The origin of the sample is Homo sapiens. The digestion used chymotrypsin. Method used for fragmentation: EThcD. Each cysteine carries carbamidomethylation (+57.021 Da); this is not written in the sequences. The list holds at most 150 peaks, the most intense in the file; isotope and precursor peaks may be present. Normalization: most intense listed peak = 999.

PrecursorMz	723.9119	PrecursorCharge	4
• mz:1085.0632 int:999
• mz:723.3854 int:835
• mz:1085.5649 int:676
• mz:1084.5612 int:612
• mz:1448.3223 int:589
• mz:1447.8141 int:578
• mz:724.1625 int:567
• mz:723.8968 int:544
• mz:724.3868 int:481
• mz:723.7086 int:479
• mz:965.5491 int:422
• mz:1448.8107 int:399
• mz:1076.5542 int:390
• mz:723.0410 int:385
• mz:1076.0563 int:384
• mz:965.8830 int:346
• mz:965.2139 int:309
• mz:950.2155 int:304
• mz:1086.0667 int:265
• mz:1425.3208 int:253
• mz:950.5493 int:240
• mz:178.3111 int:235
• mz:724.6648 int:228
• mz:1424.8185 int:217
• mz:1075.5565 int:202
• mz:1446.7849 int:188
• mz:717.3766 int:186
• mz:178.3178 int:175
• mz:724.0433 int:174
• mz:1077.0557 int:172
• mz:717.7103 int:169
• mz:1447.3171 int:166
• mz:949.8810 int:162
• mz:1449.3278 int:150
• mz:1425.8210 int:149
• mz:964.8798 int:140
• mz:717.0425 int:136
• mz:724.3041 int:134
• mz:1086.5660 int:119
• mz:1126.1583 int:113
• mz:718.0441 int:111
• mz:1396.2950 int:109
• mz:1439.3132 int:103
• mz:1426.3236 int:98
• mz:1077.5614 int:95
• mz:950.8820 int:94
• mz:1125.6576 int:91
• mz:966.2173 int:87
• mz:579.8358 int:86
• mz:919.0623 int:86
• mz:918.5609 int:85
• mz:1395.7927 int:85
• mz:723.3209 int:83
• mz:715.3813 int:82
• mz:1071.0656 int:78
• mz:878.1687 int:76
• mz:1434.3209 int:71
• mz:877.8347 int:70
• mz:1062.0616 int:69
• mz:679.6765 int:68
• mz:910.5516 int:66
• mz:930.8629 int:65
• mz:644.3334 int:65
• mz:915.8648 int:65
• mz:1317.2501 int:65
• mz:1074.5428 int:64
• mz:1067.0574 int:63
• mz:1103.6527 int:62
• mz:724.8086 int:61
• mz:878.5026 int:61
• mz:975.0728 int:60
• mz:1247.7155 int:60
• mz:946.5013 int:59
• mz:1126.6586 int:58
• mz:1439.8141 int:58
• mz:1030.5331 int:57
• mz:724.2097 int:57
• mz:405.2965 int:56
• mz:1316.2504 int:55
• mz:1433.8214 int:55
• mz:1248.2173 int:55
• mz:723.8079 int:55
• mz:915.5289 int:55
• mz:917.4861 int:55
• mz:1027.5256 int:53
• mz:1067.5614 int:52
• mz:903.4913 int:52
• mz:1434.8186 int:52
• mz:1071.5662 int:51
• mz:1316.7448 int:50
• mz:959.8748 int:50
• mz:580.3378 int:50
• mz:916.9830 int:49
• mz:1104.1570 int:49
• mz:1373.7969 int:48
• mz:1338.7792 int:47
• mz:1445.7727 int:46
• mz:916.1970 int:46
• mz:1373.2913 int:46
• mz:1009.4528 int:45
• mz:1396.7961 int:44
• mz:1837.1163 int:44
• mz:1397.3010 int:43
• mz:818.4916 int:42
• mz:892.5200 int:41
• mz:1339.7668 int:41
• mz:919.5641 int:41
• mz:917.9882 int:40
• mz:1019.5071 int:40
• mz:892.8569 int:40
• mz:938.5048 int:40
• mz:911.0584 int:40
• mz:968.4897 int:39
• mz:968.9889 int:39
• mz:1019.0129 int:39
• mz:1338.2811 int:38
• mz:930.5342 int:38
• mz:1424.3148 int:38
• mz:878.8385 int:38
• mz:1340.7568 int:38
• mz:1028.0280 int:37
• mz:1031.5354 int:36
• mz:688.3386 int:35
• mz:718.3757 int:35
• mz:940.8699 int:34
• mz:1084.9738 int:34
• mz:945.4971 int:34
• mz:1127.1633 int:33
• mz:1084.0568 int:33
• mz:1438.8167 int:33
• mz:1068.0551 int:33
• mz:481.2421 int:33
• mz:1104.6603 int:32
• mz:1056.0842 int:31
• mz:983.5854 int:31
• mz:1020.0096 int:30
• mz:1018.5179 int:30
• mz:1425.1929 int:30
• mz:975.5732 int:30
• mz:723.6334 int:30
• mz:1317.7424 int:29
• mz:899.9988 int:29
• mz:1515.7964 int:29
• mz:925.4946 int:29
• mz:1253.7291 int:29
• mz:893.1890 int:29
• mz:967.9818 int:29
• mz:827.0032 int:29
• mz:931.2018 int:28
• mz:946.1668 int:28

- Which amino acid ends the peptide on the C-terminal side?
  Phenylalanine (F)

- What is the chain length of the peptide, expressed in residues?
  The peptide is 27 residues long.

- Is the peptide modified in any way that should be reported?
  None.

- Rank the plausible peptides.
  SDVAGLEGAKEALKEAVILPIKFPHLF
ID confidence: 99%

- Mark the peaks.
  644.3334 is z5; 688.3386 is c7-H; 818.4916 is z14²⁺; 877.8347 is c25³⁺; 878.1687 is c25³⁺ iso1; 878.5026 is c25³⁺ iso2; 878.8385 is c25³⁺ iso3; 899.9988 is c18²⁺; 910.5516 is z16²⁺; 911.0584 is z16²⁺ iso1; 915.5289 is c26³⁺; 915.8648 is c26³⁺ iso1; 916.1970 is c26³⁺ iso2; 918.5609 is y16²⁺; 919.0623 is y16²⁺ iso1; 919.5641 is y16²⁺ iso2; 930.5342 is z26³⁺; 930.8629 is z26³⁺ iso1; 931.2018 is z26³⁺ iso2; 964.8798 is prec³⁺; 965.2139 is prec³⁺ iso1; 965.5491 is prec³⁺ iso2; 965.8830 is prec³⁺ iso3; 975.0728 is z17²⁺; 975.5732 is z17²⁺ iso1; 1074.5428 is c11; 1125.6576 is c22²⁺; 1126.1583 is c22²⁺ iso1; 1126.6586 is c22²⁺ iso2; 1127.1633 is c22²⁺ iso3; 1247.7155 is c24²⁺; 1248.2173 is c24²⁺ iso1; 1316.2504 is c25²⁺; 1316.7448 is c25²⁺ iso1; 1317.2501 is c25²⁺ iso2; 1317.7424 is c25²⁺ iso3; 1515.7964 is c15

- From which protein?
  Vacuolar protein sorting-associated protein 4B (VPS4B, O75351), residues 134 to 160.

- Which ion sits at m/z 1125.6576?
  Assignment for m/z 1125.6576: c22²⁺, i.e. the first 22 residues (SDVAGLEGAKEALKEAVILPIK), charge 2+.

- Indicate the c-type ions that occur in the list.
  c11, c15, c18, c22, c24, c25 and c26.

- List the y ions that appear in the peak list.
  y16.